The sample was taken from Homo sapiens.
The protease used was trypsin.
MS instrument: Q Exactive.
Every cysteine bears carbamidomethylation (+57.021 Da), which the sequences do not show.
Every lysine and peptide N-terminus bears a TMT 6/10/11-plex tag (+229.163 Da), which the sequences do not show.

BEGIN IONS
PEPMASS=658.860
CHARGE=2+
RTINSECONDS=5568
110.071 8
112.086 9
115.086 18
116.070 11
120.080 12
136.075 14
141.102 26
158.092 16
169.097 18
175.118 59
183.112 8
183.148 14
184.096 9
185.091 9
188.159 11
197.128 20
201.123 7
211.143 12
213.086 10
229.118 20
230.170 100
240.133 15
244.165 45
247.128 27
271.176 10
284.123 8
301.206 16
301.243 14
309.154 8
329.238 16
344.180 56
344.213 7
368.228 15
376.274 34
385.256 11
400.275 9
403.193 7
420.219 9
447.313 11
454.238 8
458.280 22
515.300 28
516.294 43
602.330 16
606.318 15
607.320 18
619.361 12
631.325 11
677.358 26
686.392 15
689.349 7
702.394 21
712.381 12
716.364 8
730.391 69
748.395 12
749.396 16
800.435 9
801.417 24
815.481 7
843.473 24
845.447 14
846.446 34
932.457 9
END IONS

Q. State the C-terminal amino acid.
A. That is arginine (R).

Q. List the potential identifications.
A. VELDN[Deamidated]MPLR (almost certain)

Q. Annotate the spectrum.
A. 175.118: y1 +R; 385.256: y3 +PL; 516.294: y4 +M; 631.325: y5 +N[Deamidated]; 329.238: b1 +V; 458.280: b2 +E; 686.392: b4 +LD; 801.417: b5 +N[Deamidated]; 932.457: b6 +M; 158.092: y1-NH3; 271.176: y2-NH3; 368.228: y3-NH3; 301.243: a1; 112.086: imm R-NH3; 230.170: intact tag